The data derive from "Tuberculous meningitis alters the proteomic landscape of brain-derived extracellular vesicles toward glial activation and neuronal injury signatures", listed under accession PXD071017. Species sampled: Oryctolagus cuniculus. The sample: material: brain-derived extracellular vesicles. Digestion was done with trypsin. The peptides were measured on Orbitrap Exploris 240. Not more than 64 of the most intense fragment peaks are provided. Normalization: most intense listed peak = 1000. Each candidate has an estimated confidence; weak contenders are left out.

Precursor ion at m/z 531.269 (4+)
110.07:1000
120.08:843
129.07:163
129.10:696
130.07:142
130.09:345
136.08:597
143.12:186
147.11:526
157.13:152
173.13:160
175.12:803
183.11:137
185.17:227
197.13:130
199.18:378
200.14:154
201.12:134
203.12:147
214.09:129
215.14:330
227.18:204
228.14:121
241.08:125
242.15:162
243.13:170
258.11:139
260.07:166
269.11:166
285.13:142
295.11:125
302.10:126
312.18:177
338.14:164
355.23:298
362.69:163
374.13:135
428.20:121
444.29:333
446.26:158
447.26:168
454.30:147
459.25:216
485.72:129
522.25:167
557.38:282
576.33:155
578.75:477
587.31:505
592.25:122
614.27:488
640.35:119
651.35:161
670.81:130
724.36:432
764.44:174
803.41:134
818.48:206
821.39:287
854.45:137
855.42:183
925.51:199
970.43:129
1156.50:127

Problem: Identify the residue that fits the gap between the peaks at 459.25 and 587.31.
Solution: The residue mass of glutamine (Q) is 128.06, which matches the gap of 128.06.

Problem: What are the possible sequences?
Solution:
* ILQVAQELAGEDMHQFHR 99%

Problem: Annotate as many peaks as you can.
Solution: {"imm. H": 110.07, "imm. F": 120.08, "y_1": 175.12, "y_4": 587.31, "y_10²⁺": 614.27, "y_9²⁺": 578.75, "y_5": 724.36, "a_2": 199.18, "int. EL-CO": 215.14, "b_3": 355.23, "y_3": 459.25, "b_2": 227.18, "y_2": 312.18, "int. EL": 243.13, "y_5²⁺": 362.69, "int. AG": 129.07, "int. LQ": 242.15, "int. QV-CO": 200.14, "b_4": 454.30, "int. FH": 285.13, "int. QE": 258.11, "y_11²⁺": 670.81, "y_7": 970.43, "y_7²⁺": 485.72, "y_9": 1156.50, "int. GED": 302.10, "int. QV": 228.14, "y_6²⁺": 428.20}

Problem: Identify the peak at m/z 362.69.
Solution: m/z 362.69 corresponds to y_5²⁺, i.e. the last 5 residues (HQFHR), charge 2+.

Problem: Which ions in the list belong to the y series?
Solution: y1, y2, y3, y4, y5, y6, y7, y9, y10 and y11.